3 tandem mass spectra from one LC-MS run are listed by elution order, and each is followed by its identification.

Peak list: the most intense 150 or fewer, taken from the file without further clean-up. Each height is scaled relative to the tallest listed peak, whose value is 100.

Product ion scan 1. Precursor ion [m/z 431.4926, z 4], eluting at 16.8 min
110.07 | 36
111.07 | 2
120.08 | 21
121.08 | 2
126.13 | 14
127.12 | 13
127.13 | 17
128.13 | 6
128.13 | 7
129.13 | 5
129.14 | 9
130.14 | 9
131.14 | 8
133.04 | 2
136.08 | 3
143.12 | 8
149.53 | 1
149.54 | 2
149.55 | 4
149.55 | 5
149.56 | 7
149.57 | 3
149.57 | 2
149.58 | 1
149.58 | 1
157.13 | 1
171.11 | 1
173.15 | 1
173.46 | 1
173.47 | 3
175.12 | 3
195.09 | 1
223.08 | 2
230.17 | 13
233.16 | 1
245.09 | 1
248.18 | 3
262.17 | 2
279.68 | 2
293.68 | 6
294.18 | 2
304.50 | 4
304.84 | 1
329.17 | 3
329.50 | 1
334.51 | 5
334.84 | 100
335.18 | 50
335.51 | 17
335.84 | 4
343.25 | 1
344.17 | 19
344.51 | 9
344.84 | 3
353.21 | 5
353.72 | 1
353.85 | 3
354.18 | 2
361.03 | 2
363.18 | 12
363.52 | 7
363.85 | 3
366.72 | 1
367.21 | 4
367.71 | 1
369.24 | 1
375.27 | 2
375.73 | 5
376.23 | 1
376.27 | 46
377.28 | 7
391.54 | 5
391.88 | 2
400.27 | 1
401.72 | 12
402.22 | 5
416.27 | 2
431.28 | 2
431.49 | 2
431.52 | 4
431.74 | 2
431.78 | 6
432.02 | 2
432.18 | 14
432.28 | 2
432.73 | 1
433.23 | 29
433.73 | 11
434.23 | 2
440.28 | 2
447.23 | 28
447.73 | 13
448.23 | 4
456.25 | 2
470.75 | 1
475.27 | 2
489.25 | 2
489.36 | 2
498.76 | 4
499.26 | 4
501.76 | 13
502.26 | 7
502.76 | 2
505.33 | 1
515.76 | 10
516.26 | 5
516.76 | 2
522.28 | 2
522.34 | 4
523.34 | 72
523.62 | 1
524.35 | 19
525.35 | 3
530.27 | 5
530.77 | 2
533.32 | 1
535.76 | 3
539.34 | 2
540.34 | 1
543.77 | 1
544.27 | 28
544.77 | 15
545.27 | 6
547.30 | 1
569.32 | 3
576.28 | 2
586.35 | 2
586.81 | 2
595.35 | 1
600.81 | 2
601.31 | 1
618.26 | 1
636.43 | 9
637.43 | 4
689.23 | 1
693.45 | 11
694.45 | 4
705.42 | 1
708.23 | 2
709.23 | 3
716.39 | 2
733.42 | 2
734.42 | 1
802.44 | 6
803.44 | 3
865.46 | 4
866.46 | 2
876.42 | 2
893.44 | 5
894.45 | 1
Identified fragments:
ion	m/z
Imm-H	110.07
Imm-H M+1	111.07
Imm-F	120.08
Imm-F M+1	121.08
reporter	126.13
reporter	127.12
reporter	127.13
reporter	128.13
reporter	128.13
reporter	129.13
reporter	129.14
reporter	130.14
reporter	131.14
Imm-C(cam)	133.04
int. GL-CO	143.12
int. GL	171.11
int. HG	195.09
cleaved tag	230.17
y2++	262.17
b3++	293.68
b3++ M+1	294.18
y9++++	335.18
b6+++	344.17
b6+++ M+1	344.51
b6+++ M+2	344.84
b7+++	363.18
b7+++ M+1	363.52
b7+++ M+2	363.85
b4++	367.21
b4++ M+1	367.71
y1	376.27
y1 M+1	377.28
p++++	431.49
p++++ M+1	431.74
b2-NH3	440.28
b5++	447.23
b5++ M+1	447.73
b5++ M+2	448.23
y2-H2O	505.33
b6++	515.76
b6++ M+1	516.26
b6++ M+2	516.76
y2	523.34
y2 M+1	524.35
y2 M+2	525.35
b7-NH3++	535.76
b7++	544.27
b7++ M+1	544.77
b7++ M+2	545.27
b3-NH3	569.32
b3	586.35
b8++	600.81
b8++ M+1	601.31
y3	636.43
y3 M+1	637.43
y4	693.45
y4 M+1	694.45
a4	705.42
b4-NH3	716.39
b4	733.42
b4 M+1	734.42
a5	865.46
a5 M+1	866.46
b5-NH3	876.42
b5	893.44
b5 M+1	894.45
Rank 1: [+229.1629]-RAEFC[+57.0215]HGLFK[+229.1629]
Probability correct: 99%
Competing matches: none in contention
Monoisotopic mass: 1721.9441 Da | Error: -1.6 ppm

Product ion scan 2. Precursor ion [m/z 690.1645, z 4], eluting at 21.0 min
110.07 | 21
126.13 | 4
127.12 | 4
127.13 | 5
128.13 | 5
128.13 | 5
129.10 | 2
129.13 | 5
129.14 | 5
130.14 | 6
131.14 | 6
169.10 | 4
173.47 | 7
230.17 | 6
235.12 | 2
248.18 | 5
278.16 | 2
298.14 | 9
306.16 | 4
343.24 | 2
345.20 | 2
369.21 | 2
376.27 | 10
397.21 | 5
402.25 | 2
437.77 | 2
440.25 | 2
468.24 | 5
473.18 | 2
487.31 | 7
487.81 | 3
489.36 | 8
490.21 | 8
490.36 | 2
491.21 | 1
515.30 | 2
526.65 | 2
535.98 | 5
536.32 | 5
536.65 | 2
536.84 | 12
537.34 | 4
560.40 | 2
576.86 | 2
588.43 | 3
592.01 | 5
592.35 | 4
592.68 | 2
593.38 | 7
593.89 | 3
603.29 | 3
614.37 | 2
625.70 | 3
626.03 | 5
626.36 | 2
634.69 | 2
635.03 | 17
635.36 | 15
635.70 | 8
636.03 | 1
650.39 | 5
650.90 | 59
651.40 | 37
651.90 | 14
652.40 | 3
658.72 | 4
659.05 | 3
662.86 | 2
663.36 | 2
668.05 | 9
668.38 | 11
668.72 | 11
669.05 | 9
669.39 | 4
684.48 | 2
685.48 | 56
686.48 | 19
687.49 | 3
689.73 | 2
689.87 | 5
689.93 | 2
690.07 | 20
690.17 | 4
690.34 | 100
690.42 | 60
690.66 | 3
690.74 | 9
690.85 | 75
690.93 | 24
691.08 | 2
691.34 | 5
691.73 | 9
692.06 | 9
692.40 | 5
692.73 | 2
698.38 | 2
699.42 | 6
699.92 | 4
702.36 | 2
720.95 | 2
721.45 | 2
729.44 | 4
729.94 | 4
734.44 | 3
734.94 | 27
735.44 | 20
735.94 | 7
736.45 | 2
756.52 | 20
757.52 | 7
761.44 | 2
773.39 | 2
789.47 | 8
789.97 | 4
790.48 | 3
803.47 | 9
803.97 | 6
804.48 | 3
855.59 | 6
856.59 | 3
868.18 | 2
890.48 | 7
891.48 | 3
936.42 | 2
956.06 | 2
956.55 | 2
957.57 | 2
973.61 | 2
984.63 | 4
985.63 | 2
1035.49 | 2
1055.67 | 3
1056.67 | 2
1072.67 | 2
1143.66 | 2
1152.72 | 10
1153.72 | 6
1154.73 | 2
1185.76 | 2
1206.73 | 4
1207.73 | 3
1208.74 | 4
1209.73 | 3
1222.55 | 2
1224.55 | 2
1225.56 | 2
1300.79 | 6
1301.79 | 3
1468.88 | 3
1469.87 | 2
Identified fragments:
ion	m/z
Imm-H	110.07
reporter	126.13
reporter	127.12
reporter	127.13
reporter	128.13
reporter	128.13
reporter	129.13
reporter	129.14
reporter	130.14
reporter	131.14
int. PA	169.10
cleaved tag	230.17
int. HP	235.12
int. PAE	298.14
int. PAH	306.16
y4++	343.24
y1	376.27
int. IDPA	397.21
b3++	402.25
b4++	437.77
int. PAEVA	468.24
b5++	487.31
b5++ M+1	487.81
y2	489.36
y2 M+1	490.36
b11+++	535.98
b11+++ M+1	536.32
b11+++ M+2	536.65
b6++	536.84
b6++ M+1	537.34
y9++	576.86
y3	588.43
b13+++	592.01
b13+++ M+1	592.35
b13+++ M+2	592.68
b7++	593.38
b7++ M+1	593.89
int. PAHPAE	603.29
b14+++	635.03
b14+++ M+1	635.36
b14+++ M+2	635.70
b14+++ M+3	636.03
b8++	650.90
b8++ M+1	651.40
b8++ M+2	651.90
b8++ M+3	652.40
b15+++	668.05
b15+++ M+1	668.38
b15+++ M+2	668.72
b15+++ M+3	669.05
y4	685.48
y4 M+1	686.48
y4 M+2	687.49
p++++	690.17
b9++	699.42
b9++ M+1	699.92
y12++	729.44
y12++ M+1	729.94
b10++	734.94
b10++ M+1	735.44
b10++ M+2	735.94
b10++ M+3	736.45
y5	756.52
y5 M+1	757.52
b11++	803.47
b11++ M+1	803.97
b11++ M+2	804.48
y6	855.59
y6 M+1	856.59
b5	973.61
y7	984.63
y7 M+1	985.63
y8	1055.67
y8 M+1	1056.67
b6	1072.67
y9	1152.72
y9 M+1	1153.72
y9 M+2	1154.73
b7	1185.76
b8	1300.79
b8 M+1	1301.79
b10	1468.88
b10 M+1	1469.87
Rank 1: [+229.1629]-SK[+229.1629]EAVVIDPAHPAEVAPVLK[+229.1629]
Probability correct: 99%
Competing matches: none in contention
Monoisotopic mass: 2756.6409 Da | Error: -4.3 ppm

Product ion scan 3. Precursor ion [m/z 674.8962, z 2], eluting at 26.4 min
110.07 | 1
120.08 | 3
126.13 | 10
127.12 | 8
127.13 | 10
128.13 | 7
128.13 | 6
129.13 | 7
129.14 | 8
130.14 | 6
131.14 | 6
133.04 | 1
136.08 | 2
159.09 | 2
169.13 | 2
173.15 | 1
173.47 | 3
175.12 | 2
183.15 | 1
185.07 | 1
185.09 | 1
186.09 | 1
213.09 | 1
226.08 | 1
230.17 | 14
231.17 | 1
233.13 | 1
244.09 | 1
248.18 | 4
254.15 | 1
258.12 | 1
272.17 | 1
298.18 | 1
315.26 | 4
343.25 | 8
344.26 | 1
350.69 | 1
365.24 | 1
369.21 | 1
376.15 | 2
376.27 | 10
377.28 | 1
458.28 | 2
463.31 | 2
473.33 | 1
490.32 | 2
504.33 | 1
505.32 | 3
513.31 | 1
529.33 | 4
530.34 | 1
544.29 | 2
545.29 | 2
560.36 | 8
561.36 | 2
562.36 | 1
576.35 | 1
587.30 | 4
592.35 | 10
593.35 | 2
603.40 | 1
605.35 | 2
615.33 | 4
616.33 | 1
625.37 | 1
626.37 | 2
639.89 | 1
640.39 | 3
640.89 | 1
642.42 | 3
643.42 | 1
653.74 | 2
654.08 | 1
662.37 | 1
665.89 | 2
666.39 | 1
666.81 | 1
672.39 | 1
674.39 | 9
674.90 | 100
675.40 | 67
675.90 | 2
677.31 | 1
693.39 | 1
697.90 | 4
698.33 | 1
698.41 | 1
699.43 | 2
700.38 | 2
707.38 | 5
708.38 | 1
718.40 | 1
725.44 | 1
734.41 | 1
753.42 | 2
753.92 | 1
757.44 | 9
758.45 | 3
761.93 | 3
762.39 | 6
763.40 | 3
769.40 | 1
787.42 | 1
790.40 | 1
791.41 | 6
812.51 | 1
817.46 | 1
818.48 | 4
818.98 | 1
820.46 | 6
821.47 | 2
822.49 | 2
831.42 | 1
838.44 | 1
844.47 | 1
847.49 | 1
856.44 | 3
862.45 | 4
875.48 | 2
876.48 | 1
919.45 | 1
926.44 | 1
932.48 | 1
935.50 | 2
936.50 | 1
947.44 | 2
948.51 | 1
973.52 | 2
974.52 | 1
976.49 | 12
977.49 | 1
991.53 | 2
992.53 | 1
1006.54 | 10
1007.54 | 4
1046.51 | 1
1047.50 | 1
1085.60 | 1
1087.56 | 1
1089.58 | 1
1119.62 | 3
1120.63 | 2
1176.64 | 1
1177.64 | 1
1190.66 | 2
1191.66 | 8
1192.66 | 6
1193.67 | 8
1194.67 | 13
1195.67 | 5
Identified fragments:
ion	m/z
reporter	126.13
reporter	127.12
reporter	127.13
reporter	128.13
reporter	128.13
reporter	129.13
reporter	129.14
reporter	130.14
reporter	131.14
Imm-W	159.09
cleaved tag	230.17
cleaved tag M+1	231.17
a1	315.26
b1	343.25
b1 M+1	344.26
y1	376.27
y1 M+1	377.28
y2	505.32
b2	529.33
b2 M+1	530.34
y3	592.35
y3 M+1	593.35
b3	642.42
b3 M+1	643.42
p-H2O++	665.89
p-H2O++ M+1	666.39
p++	674.90
p++ M+1	675.40
p++ M+2	675.90
y4	707.38
y4 M+1	708.38
b4	757.44
b4 M+1	758.45
y5	820.46
y5 M+1	821.47
b5	844.47
b6	973.52
b6 M+1	974.52
y6	1006.54
y6 M+1	1007.54
Rank 1: [+229.1629]-LWLDSEK[+229.1629]
Probability correct: 99%
Competing matches: none in contention
Monoisotopic mass: 1347.7804 Da | Error: -1.9 ppm

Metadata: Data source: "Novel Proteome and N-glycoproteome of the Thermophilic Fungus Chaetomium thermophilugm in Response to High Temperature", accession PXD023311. The specimen is from Thermochaetoides thermophila. Sample conditions: strain: CGMCC 3.17990; material: mycelium; medium: CCM medium; time: 3 days growth; temperature: 30, 50 and 55 °C mixed in one TMT set; fraction: 4. Enzyme: trypsin. Note that the data were acquired on Q Exactive Plus with HCD fragmentation.